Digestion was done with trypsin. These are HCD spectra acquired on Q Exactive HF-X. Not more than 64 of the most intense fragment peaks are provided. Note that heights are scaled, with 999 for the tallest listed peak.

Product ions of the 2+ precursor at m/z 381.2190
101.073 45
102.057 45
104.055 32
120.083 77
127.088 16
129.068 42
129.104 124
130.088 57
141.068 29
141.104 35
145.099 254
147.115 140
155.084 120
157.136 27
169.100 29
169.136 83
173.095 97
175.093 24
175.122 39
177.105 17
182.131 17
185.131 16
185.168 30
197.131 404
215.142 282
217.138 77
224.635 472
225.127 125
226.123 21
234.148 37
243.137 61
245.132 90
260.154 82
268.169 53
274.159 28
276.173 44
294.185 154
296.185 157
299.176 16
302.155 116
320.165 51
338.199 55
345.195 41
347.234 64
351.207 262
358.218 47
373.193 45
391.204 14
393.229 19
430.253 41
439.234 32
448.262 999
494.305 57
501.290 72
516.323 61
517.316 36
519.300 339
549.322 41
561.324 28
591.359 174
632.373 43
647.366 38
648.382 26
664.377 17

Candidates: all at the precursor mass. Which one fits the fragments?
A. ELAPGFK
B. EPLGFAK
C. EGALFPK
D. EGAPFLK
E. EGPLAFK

Best fit: A

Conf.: 99%
Fragment assignments: a1 at 102.057, imm. F at 120.083, int(PG-CO) at 127.088, y1-H2O at 129.104, y1-NH3 at 130.088, int(AP-CO) at 141.104, y1 at 147.115, int(PG) at 155.084, int(LA-CO) at 157.136, int(AP) at 169.100, int(LA) at 185.131, a2 at 215.142, y4^2+ at 224.635, b2-H2O at 225.127, int(APG) at 226.123, b2 at 243.137, y5^2+ at 260.154, y2-H2O at 276.173, y2 at 294.185, int(PGF) at 302.155, y3 at 351.207, int(APGF) at 373.193, y4-H2O at 430.253, y4 at 448.262, y5 at 519.300